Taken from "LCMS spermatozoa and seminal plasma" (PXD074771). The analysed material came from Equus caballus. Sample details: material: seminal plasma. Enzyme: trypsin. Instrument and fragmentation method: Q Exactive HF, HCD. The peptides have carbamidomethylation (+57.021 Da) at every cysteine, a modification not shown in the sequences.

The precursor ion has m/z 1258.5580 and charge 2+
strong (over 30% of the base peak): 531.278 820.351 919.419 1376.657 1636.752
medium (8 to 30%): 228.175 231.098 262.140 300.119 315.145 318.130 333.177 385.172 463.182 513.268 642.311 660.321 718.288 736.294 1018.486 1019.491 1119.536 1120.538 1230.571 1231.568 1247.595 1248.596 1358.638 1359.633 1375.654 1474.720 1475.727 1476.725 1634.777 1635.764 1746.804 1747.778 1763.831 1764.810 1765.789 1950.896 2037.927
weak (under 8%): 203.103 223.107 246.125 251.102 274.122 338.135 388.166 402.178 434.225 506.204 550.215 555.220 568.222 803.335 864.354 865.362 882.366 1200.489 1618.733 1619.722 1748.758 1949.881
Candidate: TESYSWQCVQQTVVCEPTADK (high, 99%)
Molecular formula: C106H162N28O39S2
Theoretical neutral mass: 2515.0995 Da
Precursor mass error: +0.8 ppm
Explained intensity: 62%
Residues whose order the peaks leave open: T1-E2, Y4-S5, W6-Q7, D20-K21
Peak identities: 531.278 = y5, 820.351 = y7, 919.419 = y8, 660.321 = y6, 1019.491 = y9+i, 231.098 = b2, 1359.633 = y12-NH3+i, 1119.536 = y10, 318.130 = b3, 1375.654 = y12, 1018.486 = y9, 300.119 = b3-H2O, 333.177 = y3, 385.172 = int. PTAD, 1358.638 = y12-NH3, 262.140 = y2, 642.311 = y6-H2O, 1247.595 = y11, 1231.568 = y11-NH3+i, 736.294 = b6-H2O, 1474.720 = y13, 1230.571 = y11-NH3, 315.145 = int. WQ, 463.182 = b4-H2O, 513.268 = y5-H2O, 550.215 = b5-H2O, 388.166 = int. QCV, 865.362 = b7-H2O+i, 434.225 = y4, 864.354 = b7-H2O, 402.178 = int. SWQ, 203.103 = a2, 338.135 = int. SYS, 568.222 = b5, 882.366 = b7, 251.102 = int. SY, 223.107 = int. SY-CO